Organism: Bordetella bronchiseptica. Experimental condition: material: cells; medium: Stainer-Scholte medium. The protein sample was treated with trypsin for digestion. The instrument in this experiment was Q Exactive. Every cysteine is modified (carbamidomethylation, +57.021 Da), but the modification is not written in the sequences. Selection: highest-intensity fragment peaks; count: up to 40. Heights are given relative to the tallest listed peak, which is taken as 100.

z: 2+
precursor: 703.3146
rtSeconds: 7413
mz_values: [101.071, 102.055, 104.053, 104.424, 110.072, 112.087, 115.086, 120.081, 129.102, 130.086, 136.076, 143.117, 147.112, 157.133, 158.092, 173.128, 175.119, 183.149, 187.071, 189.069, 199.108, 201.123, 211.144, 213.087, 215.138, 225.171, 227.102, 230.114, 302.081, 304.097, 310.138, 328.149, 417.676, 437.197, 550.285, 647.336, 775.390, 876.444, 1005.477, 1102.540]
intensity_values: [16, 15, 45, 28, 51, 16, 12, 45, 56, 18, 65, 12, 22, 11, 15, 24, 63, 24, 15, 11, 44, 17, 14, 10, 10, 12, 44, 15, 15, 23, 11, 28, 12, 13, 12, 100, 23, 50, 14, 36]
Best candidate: MGDPETQPIMMR
P(correct): 99%
Close rivals: none
Formula: C57H96N16O19S3
Precursor mass error: -3.8 ppm
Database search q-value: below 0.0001
Source protein: Phosphoribosylamine--glycine ligase (purD, A0ABR4RDM4)
Species: Bordetella bronchiseptica
Observed mass: 1404.615 Da
Order not fixed by the main ion series: M1-G2
Assignments: 101.071 Imm-Q | 102.055 Imm-E | 104.053 Imm-M | 112.087 Imm-R-NH3 | 158.092 y_1-NH3 | 175.119 y_1 | 189.069 b_2 | 304.097 b_3 | 310.138 int. PET-H2O | 328.149 int. PET | 437.197 y_3 | 550.285 y_4 | 647.336 y_5 | 775.390 y_6 | 876.444 y_7 | 1005.477 y_8 | 1102.540 y_9